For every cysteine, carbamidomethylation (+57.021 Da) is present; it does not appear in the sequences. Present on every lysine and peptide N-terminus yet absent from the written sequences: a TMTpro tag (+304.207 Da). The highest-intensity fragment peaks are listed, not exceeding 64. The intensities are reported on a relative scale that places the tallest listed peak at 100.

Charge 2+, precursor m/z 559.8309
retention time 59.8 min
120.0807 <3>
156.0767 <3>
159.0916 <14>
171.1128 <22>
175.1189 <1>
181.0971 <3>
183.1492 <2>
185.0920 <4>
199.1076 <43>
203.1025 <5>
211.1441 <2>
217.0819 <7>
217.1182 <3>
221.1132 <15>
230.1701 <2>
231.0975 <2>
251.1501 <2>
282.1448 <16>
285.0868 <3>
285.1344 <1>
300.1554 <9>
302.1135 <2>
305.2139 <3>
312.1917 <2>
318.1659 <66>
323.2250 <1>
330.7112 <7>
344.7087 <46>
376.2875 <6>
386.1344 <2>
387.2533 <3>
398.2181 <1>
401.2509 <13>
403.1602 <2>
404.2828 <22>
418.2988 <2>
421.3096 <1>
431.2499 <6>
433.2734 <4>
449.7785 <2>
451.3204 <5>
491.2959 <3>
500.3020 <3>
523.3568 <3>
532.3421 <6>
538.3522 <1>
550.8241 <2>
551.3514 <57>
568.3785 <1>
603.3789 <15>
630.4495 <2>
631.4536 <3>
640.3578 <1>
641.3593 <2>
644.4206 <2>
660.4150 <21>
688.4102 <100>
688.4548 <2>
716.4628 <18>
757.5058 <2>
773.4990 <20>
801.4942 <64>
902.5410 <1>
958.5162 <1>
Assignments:
  221.11 y_2 +TT
  318.17 y_3 +P
  431.25 y_4 +L
  404.28 b_1 +V
  551.35 b_2 +F
  688.41 b_3 +H
  801.49 b_4 +L
  401.25 b_4^2+
  449.78 b_5^2+ +P
  500.30 b_6^2+ +T
  203.10 y_2-18
  300.16 y_3-18
  491.30 b_6-18^2+
  376.29 a_1
  523.36 a_2
  660.42 a_3
  773.50 a_4
  550.82 p-18^2+
  171.11 int. PT-28
  181.10 int. PT-18
  183.15 int. LP-28
  199.11 int. PT
  211.14 int. LP
  251.15 int. HL
  285.13 int. FH
  312.19 int. LPT
  398.22 int. FHL
  120.08 imm(F)
  305.21 tag ion
Ranking: {"VFHLPTT": "99%"}
Modified residues: only the fixed ones | Molecular formula: C47[13C]7H84N10[15N]2O13 | Calculated mass: 1117.6456 Da | Share of listed intensity explained: 73% | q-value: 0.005 | Cleavage: one end was not made by the enzyme

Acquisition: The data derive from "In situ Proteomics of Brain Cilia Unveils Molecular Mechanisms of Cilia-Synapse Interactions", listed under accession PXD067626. Source species: Mus musculus. Experimental condition: extract: streptavidin-enriched biotinylated proteins; fraction: fraction 9. The digestion used trypsin. MS2 fragmentation method: HCD.